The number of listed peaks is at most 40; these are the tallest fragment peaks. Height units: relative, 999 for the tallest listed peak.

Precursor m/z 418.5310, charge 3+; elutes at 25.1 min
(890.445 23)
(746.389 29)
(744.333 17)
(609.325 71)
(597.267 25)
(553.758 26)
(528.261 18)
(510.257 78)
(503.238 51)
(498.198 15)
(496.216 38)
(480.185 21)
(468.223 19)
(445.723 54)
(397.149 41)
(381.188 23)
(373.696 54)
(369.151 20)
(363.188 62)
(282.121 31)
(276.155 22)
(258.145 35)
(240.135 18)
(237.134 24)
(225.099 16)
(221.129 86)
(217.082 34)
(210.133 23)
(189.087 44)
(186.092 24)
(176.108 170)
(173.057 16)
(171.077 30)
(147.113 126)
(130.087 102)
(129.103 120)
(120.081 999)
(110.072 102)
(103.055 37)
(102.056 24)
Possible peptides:
1. FTDGSHVFSEK, 99%
Monoisotopic mass: 1252.5724 Da; Precursor error: -1.0 ppm; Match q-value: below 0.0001; Precursor neutral mass: 1252.571 Da; Residues the ladder does not order: G4-S5
Marked peaks:
immonium F	120.08
y1	147.11
y1-H2O	129.10
y1-NH3	130.09
immonium H	110.07
a2	221.13
y4	510.26
y5	609.33
y3	363.19
y6^2	373.70
y8^2	445.72
y9^2	503.24
int TD-CO	189.09
int DGSH	397.15
y2-H2O	258.15
int TD	217.08
int GSH	282.12
y6	746.39
y10^2	553.76
int HV	237.13
immonium E	102.06
int GSHV	381.19
y8	890.45
y2	276.16
b7	744.33
int SH	225.10
int DG	173.06

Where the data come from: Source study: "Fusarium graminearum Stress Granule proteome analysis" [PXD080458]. Organism of origin: Fusarium graminearum. Conditions of this sample: extract: stress granule-enriched fraction. Digestion of the proteins employed trypsin. Measured on Q Exactive.